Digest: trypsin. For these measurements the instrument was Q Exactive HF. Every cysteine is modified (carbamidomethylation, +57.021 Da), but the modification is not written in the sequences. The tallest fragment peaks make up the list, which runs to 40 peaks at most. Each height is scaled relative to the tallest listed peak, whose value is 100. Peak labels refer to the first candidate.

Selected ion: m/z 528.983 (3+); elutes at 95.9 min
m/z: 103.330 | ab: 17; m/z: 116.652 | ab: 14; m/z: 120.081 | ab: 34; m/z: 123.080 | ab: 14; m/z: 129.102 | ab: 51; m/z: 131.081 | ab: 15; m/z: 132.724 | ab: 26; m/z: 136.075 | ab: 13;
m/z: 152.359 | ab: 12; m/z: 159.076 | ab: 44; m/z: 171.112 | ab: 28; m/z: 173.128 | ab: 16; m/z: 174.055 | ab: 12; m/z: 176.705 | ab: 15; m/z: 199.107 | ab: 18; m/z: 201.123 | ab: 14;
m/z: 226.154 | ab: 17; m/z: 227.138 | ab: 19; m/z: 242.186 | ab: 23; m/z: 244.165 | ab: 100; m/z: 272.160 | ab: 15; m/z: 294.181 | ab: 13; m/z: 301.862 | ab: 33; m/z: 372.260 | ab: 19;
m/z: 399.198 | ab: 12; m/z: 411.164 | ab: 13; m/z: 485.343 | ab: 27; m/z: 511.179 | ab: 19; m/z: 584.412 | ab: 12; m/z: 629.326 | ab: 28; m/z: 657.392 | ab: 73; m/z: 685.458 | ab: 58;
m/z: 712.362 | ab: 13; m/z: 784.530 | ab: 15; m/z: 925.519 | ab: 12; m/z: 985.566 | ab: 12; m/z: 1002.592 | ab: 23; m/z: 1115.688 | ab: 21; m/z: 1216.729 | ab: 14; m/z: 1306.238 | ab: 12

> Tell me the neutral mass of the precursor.
Subtract 1.00728 from the m/z and multiply the result by 3: 1583.927 Da.

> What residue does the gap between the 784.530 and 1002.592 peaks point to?
Subtraction gives 218.062, which matches the residue mass of tryptophan (W) with dioxidation (218.069).

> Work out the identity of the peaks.
y1-H2O = 129.102 | a2 = 131.081 | b2 = 159.076 | internal-GL = 171.112 | internal-VT-CO = 173.128 | internal-PT = 199.107 | internal-VT = 201.123 | y2-H2O = 226.154 | y2-NH3 = 227.138 | internal-LK = 242.186 | y2 = 244.165 | b3 = 272.160 | y3 = 372.260 | y4 = 485.343 | y5 = 584.412 | internal-PTIW(diox)V = 629.326 | y11^2 = 657.392 | y6 = 685.458 | y7 = 784.530 | y8-NH3 = 985.566 | y8 = 1002.592 | y9 = 1115.688 | y10 = 1216.729

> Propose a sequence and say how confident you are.
- TGLPTIW(diox)VTVLKPK 90%